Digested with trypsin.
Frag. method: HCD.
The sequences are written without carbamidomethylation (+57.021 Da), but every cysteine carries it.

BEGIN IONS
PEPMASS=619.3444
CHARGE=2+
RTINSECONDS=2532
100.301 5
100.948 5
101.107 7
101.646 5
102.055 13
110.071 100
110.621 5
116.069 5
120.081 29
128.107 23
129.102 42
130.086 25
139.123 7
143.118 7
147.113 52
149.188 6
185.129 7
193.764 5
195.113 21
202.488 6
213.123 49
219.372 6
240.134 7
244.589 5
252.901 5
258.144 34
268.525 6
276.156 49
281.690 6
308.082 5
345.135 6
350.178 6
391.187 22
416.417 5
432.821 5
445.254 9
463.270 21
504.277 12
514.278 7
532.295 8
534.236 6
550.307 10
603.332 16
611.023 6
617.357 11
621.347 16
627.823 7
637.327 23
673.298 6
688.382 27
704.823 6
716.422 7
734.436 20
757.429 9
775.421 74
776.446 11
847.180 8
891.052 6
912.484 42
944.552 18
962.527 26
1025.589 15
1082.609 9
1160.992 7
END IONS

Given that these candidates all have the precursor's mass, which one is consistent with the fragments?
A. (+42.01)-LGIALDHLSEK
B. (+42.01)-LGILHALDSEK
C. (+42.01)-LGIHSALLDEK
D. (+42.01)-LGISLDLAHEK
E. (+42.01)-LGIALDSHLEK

Option C, (+42.01)-LGIHSALLDEK. Number of matched b and y ions: 5 for A, 5 for B, 12 for C, 5 for D and 5 for E.

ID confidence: high, 99%
Peak assignments: 101.107 immonium K | 102.055 immonium E | 110.071 immonium H | 128.107 a1 | 129.102 y1-H2O | 130.086 y1-NH3 | 147.113 y1 | 185.129 a2 | 195.113 b2-H2O | 213.123 b2 | 258.144 y2-H2O | 276.156 y2 | 391.187 y3 | 445.254 b4-H2O | 463.270 b4 | 504.277 y9-H2O²⁺ | 532.295 b5-H2O | 550.307 b5 | 603.332 b6-H2O | 617.357 y5 | 621.347 b6 | 688.382 y6 | 716.422 b7-H2O | 775.421 y7 | 912.484 y8 | 962.527 b9